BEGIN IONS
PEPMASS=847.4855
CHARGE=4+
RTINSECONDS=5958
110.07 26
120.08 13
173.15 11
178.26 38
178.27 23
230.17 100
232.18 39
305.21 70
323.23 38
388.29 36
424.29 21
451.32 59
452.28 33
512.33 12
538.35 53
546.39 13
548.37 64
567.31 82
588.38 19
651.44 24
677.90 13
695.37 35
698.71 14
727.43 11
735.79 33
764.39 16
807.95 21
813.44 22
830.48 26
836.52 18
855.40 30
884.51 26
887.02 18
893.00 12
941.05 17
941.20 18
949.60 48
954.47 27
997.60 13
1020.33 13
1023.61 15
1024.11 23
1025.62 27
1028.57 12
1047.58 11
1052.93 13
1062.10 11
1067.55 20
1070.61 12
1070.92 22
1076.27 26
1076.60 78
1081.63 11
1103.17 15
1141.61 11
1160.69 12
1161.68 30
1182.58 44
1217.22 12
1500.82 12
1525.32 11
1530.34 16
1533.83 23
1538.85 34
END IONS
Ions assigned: [(451.32, "y1"), (538.35, "y2"), (651.44, "y3"), (836.52, "y5"), (949.60, "y6"), (1161.68, "y8"), (830.48, "y12++"), (887.02, "y13++"), (1103.17, "y14++"), (735.79, "y14+++"), (1160.69, "y15++"), (1217.22, "y16++"), (452.28, "b1"), (567.31, "b2"), (695.37, "b3"), (855.40, "b4"), (954.47, "b5"), (1067.55, "b6"), (1182.58, "b7"), (807.95, "b8++"), (893.00, "b10++"), (813.44, "b15+++"), (424.29, "a1"), (546.39, "K(+304.21)L internal"), (120.08, "imm. F"), (305.21, "tag ion")]
Sequence: (+304.21)-FDQC(+57.02)VLDK(+304.21)LGWVRPDLGQLSK(+304.21) 0.99
Mods: a TMTpro tag on the N-terminus, carbamidomethylation on C4, a TMTpro tag on K8 and a TMTpro tag on K21; Elemental formula: C135[13C]21H251N33[15N]6O41S; Error: +3.7 ppm; Matched intensity: 46%; Bond coverage: 16 of 20; Taxon: Mus musculus; Measured neutral mass: 3385.913 Da

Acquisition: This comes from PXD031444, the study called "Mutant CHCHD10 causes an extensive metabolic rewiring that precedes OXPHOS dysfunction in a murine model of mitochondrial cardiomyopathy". Sample: Mus musculus. Protease used: trypsin. Instrument used: Orbitrap Fusion Lumos. Fragmentation used: HCD.